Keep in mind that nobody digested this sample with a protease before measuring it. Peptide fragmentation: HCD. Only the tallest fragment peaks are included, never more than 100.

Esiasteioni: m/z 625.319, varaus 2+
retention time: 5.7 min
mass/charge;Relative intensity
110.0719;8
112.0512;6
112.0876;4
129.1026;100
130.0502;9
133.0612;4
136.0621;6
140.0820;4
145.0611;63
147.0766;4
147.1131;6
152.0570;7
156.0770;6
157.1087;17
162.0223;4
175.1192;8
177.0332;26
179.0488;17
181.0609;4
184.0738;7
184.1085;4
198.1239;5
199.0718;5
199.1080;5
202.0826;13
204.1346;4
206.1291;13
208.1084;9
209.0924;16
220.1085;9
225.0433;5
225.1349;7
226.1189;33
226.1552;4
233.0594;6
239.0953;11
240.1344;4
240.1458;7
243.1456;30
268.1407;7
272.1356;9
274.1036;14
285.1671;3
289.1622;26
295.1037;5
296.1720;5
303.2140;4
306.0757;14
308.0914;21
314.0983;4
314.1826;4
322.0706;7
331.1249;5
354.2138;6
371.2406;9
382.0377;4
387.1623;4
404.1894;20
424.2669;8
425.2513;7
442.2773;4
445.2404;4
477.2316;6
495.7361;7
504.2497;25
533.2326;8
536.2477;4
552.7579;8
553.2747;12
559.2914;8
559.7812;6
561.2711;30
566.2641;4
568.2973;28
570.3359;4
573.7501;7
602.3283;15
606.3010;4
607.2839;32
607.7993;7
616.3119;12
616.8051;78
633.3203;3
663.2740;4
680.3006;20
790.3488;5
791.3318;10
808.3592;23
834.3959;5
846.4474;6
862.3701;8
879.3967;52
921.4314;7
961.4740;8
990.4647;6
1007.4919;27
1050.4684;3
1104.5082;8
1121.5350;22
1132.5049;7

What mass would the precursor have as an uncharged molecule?
1248.623 Da, found by subtracting 1.00728 from the m/z and multiplying the difference by 2.

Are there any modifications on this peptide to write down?
Modifications to report: none.

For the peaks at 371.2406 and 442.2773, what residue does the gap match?
The separation is 71.0367, consistent with alanine (A) at residue mass 71.0371.

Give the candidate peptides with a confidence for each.
1) KNKAQFEDRN - 99%

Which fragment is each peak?
imm. R-17: 112.0876
y1: 133.0612
b2-18: 225.1349
b2-17: 226.1189
b2: 243.1456
y2-17: 272.1356
y2: 289.1622
int(NKA): 314.1826
b3-17: 354.2138
b3: 371.2406
y3-17: 387.1623
y3: 404.1894
b4-18: 424.2669
b4-17: 425.2513
b4: 442.2773
y8-17^2+: 495.7361
y8^2+: 504.2497
y4: 533.2326
y9-17^2+: 552.7579
b9^2+: 559.2914
y9^2+: 561.2711
b5: 570.3359
prec-18^2+: 616.3119
prec-17^2+: 616.8051
y5-17: 663.2740
y5: 680.3006
y6-18: 790.3488
y6-17: 791.3318
y6: 808.3592
b7: 846.4474
y7-17: 862.3701
y7: 879.3967
b8: 961.4740
y8-17: 990.4647
y8: 1007.4919
y9-17: 1104.5082
y9: 1121.5350

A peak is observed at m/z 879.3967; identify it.
m/z 879.3967 is assigned as y7, that is, the last 7 residues (AQFEDRN), charge 1+.